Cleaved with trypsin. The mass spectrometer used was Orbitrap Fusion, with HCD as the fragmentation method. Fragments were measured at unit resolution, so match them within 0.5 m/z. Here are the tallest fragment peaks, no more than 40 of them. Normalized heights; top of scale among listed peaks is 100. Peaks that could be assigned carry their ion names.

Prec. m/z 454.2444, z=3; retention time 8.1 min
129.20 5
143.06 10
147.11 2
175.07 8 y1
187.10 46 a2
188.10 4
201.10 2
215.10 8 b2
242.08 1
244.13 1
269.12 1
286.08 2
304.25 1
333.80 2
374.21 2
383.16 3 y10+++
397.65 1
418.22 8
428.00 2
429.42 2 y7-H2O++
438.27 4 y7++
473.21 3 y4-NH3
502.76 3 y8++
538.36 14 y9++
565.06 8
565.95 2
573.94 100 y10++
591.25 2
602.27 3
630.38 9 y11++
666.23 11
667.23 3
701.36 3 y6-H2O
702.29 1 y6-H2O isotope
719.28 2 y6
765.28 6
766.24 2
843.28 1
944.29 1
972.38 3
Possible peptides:
- TLAAERQTSVER - 99%
Modifications: none
Error: +0.5 ppm
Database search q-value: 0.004
Measured neutral mass: 1359.711 Da
Order taken from the database: Q7-E11